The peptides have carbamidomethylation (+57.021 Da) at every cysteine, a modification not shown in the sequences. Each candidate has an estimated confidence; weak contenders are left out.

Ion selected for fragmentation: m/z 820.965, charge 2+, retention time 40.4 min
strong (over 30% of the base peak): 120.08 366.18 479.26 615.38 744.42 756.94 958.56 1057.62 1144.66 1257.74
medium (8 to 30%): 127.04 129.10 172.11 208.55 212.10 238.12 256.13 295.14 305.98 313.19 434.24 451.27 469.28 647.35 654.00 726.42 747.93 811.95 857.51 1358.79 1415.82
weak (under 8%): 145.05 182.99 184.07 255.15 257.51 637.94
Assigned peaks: 129.10 (y1-H2O), 212.10 (internal GPG), 238.12 (internal PGT-H2O), 256.13 (internal PGT), 313.19 (internal PSK), 366.18 (b5-H2O), 479.26 (b6-H2O), 615.38 (y6), 726.42 (y7-H2O), 744.42 (y7), 747.93 (y15-H2O++), 756.94 (y15++), 811.95 (precursor-H2O++), 857.51 (y8), 958.56 (y9), 1057.62 (y10), 1144.66 (y11), 1257.74 (y12), 1358.79 (y13), 1415.82 (y14)
Proposed peptide: AGPGTLSVTIEGPSKVK, probability 99%
Elemental formula: C72H125N19O24 | Explained intensity: 78% | Backbone bonds with an ion: 10 of 16 | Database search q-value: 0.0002 | Observed mass: 1639.915 Da

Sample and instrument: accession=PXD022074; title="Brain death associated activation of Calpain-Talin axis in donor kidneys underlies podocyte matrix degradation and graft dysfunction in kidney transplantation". The sample derives from Homo sapiens. Experimental condition: run type: fraction series; material: kidney cortex biopsy, pooled; fraction: gel slice 04. The peptides come from proteins digested with trypsin. Which instrument? Q Exactive HF.